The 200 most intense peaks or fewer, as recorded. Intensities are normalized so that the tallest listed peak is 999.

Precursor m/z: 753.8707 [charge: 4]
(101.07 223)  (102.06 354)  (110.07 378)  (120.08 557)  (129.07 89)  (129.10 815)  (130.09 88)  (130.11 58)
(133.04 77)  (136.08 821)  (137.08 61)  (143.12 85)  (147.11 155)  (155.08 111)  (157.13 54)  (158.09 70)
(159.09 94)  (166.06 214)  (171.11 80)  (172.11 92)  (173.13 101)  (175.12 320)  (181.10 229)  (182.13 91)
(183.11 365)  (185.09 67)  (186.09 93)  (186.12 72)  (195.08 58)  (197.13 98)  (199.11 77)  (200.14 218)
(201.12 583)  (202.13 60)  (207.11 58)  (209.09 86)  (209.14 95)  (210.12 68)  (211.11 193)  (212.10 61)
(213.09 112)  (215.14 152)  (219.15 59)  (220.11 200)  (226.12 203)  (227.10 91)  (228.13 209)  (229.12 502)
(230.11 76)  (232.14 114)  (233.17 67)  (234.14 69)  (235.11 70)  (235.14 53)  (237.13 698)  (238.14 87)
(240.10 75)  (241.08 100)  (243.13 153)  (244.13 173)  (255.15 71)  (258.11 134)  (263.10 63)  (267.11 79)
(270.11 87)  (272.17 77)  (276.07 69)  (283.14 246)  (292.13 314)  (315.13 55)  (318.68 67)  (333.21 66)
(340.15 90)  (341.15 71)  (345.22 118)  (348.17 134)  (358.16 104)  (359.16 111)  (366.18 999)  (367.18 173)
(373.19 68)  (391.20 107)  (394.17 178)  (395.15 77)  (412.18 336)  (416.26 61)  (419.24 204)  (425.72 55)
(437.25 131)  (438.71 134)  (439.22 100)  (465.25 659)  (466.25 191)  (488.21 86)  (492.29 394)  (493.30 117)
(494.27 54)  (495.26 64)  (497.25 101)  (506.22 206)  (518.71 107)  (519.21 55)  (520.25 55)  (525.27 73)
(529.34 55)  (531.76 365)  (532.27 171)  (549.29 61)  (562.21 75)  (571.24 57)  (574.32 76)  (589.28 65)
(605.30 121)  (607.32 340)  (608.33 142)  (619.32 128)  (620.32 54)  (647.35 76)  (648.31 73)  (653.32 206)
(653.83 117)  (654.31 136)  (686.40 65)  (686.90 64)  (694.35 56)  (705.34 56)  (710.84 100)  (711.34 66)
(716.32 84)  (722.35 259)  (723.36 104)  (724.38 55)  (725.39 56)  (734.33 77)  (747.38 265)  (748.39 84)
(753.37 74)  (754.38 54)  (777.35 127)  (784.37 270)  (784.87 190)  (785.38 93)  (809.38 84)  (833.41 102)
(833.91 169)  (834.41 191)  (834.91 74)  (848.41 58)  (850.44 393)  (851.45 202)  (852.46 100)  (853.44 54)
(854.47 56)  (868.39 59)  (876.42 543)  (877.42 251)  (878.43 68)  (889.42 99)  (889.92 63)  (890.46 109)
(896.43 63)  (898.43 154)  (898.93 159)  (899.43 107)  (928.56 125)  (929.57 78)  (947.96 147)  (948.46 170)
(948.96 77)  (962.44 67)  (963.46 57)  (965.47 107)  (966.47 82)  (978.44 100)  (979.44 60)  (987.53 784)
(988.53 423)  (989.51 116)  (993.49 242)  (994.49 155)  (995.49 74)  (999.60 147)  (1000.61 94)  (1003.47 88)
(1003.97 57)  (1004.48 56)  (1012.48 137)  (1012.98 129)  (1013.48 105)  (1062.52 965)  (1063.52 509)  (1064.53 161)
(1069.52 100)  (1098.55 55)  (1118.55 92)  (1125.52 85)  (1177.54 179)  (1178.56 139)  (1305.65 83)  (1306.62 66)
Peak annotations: y1 +R 175.12, y2 +G 232.14, y3 +L 345.22, y4 +F 492.29, y5 +D 607.32, y6 +D 722.35, y7 +K 850.44, y7 2+ 425.72, y8 +D 965.47, y9 +P 1062.52, y9 2+ 531.76, y10 +D 1177.54, y10 2+ 589.28, y11 +K 1305.65, y11 2+ 653.32, y12 2+ +D 710.84, y13 2+ +F 784.37, y14 2+ +V 833.91, y15 2+ +E 898.43, y16 2+ +V 947.96, y17 2+ +E 1012.48, b2 +VH 237.13, b3 +E 366.18, b4 +V 465.25, b6 +PG 619.32, b7 +Q 747.38, b8 +E 876.42, b8 2+ 438.71, b9 2+ +I 495.26, b10 +E 1118.55, b13 2+ +VEV 723.36, y1-NH3 158.09, y7-NH3 833.41, y15-H2O 2+ 889.42, y17-H2O 2+ 1003.47, b3-H2O 348.17, a2 209.14, a4 437.25, internal LG-CO 143.12, internal PG 155.08, internal LG 171.11, internal DP-CO 185.09, internal GQ 186.09, internal VP 197.13, internal EV-CO 201.12, internal EV-H2O 211.11, internal DP 213.09, internal EI-CO 215.14, internal EV 229.12, internal QE-CO 230.11, internal FD-CO 235.11, internal QE-H2O 240.10, internal EI 243.13, internal DK 244.13, internal QE 258.11, internal FD 263.10, internal HE 267.11, internal PGQ 283.14, internal GQE 315.13, internal EVE-H2O 340.15, internal EVE 358.16, internal DKD 359.16, internal FDK 391.20, internal PGQE 412.18, internal FDKD 506.22, internal PGQEI 525.27, internal PDKDD 571.24, internal PGQEIE 654.31, immonium Q 101.07, immonium E 102.06, immonium H 110.07, immonium F 120.08, internal EV-CO isotope 202.13, b2 isotope 238.14, b3 isotope 367.18, b8 2+ isotope 439.22, b4 isotope 466.25, y4 isotope 493.30, y9 2+ isotope 532.27, y5 isotope 608.33, y11 2+ isotope 653.83, y12 2+ isotope 711.34, y13 2+ isotope 784.87, y14 2+ isotope 834.41, y14 2+ 2nd isotope 834.91, y7 isotope 851.45, b8 isotope 877.42, b8 2nd isotope 878.43, y15-H2O 2+ isotope 889.92, y15 2+ isotope 898.93, y15 2+ 2nd isotope 899.43, y16 2+ isotope 948.46, y16 2+ 2nd isotope 948.96, y8 isotope 966.47, y17-H2O 2+ isotope 1003.97, y17-H2O 2+ 2nd isotope 1004.48, y17 2+ isotope 1012.98, y17 2+ 2nd isotope 1013.48, y9 isotope 1063.52, y9 2nd isotope 1064.53, y10 isotope 1178.56
Match: VHEVPGQEIEVEVFDKDPDKDDFLGR
Confidence: secure, 99%
Close rivals: nothing close
Molecular formula: C133H202N34O46; Error: +0.8 ppm; Explained intensity: 62%; Backbone bonds with an ion: 23 of 25; Protein: Extended synaptotagmin-1 (ESYT1, Q9BSJ8); Location: 390-415; Precursor neutral mass: 3011.454 Da

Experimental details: The sample material stems from Homo sapiens. Which fragmentation method? HCD.